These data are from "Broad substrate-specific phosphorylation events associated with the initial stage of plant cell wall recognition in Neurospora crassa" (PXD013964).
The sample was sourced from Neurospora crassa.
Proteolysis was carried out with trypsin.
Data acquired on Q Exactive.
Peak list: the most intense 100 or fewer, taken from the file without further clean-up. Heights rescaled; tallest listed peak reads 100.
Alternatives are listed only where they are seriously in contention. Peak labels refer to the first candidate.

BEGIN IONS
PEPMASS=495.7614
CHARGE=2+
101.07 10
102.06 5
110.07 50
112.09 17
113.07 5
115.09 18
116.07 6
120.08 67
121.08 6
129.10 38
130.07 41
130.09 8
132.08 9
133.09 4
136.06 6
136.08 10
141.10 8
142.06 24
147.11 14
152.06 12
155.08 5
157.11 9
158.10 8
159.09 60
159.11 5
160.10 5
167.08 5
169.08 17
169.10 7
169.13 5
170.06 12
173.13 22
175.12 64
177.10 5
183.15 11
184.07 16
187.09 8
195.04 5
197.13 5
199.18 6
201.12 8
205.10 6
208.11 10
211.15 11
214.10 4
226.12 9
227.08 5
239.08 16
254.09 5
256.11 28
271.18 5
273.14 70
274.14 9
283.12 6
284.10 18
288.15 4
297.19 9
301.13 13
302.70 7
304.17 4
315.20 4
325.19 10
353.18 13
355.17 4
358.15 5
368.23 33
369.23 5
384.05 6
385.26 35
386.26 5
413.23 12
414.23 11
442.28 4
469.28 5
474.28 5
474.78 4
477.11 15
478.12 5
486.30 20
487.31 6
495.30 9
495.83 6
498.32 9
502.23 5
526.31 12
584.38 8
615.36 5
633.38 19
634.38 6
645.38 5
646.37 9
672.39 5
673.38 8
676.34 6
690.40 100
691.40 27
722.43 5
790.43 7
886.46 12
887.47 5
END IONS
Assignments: 175.12: y1 +R; 385.26: y3 +PL; 486.30: y4 +T; 633.38: y5 +F; 690.40: y6 +G; 301.13: b2 +NW; 358.15: b3 +G; 157.11: y1-H2O; 158.10: y1-NH3; 271.18: y2-NH3; 368.23: y3-NH3; 469.28: y4-NH3; 615.36: y5-H2O; 672.39: y6-H2O; 673.38: y6-NH3; 283.12: b2-H2O; 284.10: b2-NH3; 273.14: a2; 177.10: int GF-CO; 183.15: int PL-CO; 205.10: int GF; 211.15: int PL; 112.09: imm(R-NH3); 120.08: imm(F); 159.09: imm(W); 121.08: imm(F) isotope; 160.10: imm(W) isotope; 274.14: a2 isotope; 369.23: y3-NH3 isotope; 487.31: y4 isotope; 634.38: y5 isotope; 691.40: y6 isotope
Best candidate: NWGFTPLR
Certainty: 99%
Alternative assignments: none found
Mods: none | Monoisotopic mass: 989.5083 Da | Precursor mass error: -0.1 ppm | Protein match: 60S ribosomal protein L10 (NCU08964, Q7S7F0) | Location: 170-177 | Stretches of unproven order: N1-W2, P6-L7